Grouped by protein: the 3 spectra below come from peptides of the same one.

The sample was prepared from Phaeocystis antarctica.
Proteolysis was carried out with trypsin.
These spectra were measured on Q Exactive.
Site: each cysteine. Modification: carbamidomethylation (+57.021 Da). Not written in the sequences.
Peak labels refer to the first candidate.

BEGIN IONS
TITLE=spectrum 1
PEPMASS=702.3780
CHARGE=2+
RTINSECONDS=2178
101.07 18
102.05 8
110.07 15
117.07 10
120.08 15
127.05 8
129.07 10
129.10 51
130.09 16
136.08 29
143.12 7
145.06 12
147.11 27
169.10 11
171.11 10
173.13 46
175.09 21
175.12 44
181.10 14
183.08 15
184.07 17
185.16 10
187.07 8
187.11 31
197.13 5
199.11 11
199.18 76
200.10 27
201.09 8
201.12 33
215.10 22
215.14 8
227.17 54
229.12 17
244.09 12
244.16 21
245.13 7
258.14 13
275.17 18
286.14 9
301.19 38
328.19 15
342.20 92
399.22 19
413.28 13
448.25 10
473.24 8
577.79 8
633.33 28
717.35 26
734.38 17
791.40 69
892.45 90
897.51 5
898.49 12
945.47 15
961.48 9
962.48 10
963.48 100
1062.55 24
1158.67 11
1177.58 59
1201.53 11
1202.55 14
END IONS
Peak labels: Q immonium 101.07, int(VA-28) 143.12, int(SV-18) 169.10, int(VA) 171.11, y1 175.12, int(SV) 187.11, a2 199.18, int(LD-28) 201.12, int(DV) 215.10, b2 227.17, int(LD) 229.12, int(DVA) 286.14, int(LDV) 328.19, b3 342.20, int(LDVA) 399.22, y4 448.25, y10-18(2+) 473.24, y6 633.33, y7-17 717.35, y7 734.38, y8 791.40, y9 892.45, y10-18 945.47, y10 963.48, y11 1062.55, y12 1177.58
ID: ILDVATGTGQSSVR, 99%

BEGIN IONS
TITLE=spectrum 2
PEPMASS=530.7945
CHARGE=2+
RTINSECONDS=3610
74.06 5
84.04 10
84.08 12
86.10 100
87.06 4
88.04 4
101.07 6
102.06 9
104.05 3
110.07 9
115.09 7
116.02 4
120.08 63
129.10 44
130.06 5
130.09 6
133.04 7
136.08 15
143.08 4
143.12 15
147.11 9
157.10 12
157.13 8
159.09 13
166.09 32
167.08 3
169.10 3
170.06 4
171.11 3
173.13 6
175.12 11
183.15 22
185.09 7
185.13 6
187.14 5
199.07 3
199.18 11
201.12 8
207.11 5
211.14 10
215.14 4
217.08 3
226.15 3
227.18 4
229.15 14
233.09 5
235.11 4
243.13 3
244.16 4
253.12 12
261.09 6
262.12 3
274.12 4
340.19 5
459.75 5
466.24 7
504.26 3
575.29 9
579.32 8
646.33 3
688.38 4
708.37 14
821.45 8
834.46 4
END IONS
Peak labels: E-18 immonium 84.04, L/I immonium 86.10, E immonium 102.06, a2 115.09, F immonium 120.08, b2 143.08, y1 175.12, int(PLE) 340.19, y8(2+) 459.75, y4 466.24, y5 579.32, y6 708.37, y7 821.45
ID: AAPLELGSFR, 99%

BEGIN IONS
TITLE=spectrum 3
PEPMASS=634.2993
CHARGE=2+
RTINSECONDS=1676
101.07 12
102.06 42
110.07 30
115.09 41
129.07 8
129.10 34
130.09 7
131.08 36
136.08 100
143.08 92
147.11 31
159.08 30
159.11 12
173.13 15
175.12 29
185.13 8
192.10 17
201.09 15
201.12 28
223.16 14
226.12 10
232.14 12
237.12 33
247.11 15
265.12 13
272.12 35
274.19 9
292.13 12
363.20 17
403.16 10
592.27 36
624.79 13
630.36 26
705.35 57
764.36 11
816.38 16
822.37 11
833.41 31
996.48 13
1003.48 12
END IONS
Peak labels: Q immonium 101.07, E immonium 102.06, a2 115.09, Y immonium 136.08, b2 143.08, y1 175.12, int(AE) 201.09, b3 272.12, int(YQ) 292.13, y3 363.20, y5 592.27, y6 705.35, y7-17 816.38, y7 833.41, y8 996.48
ID: AAEYQLNDSTR, 99%

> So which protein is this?
Uncharacterized protein (PANT1444_LOCUS2749, A0A7S0HEB3).

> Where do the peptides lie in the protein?
AAEYQLNDSTR (16-26), ILDVATGTGQSSVR (245-258), AAPLELGSFR (328-337).

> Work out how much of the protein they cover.
35 of 515 residues covered (7%).